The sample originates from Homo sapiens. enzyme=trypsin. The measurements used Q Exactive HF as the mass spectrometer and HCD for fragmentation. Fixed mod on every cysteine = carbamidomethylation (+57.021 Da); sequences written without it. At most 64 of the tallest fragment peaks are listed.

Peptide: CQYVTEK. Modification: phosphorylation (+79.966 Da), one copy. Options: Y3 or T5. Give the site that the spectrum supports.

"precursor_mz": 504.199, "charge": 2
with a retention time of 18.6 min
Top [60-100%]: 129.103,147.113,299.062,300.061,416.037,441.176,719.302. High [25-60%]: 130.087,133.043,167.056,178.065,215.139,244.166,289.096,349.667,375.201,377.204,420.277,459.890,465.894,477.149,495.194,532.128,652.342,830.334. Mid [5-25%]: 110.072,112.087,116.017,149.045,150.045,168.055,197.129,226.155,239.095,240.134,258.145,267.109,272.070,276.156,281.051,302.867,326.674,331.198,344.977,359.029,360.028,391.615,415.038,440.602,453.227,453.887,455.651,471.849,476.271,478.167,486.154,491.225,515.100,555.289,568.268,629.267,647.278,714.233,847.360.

With the modification at Y3, the peptide reads CQY[Phospho]VTEK. y(3) at 377.204, y(4) at 476.271 and b(3) at 532.128: consistent with Y3, not with T5.

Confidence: 99%
Peak assignments:
| m/z | ion |
|---|---|
| 719.302 | y(5) |
| 129.103 | y(1)-H2O |
| 147.113 | y(1) |
| 495.194 | precursor-H2O²⁺ |
| 133.043 | a(1) |
| 377.204 | y(3) |
| 130.087 | y(1)-NH3 |
| 830.334 | y(6)-NH3 |
| 532.128 | b(3) |
| 289.096 | b(2) |
| 258.145 | y(2)-H2O |
| 515.100 | b(3)-NH3 |
| 847.360 | y(6) |
| 276.156 | y(2) |
| 476.271 | y(4) |
| 272.070 | b(2)-NH3 |
| 714.233 | b(5)-H2O |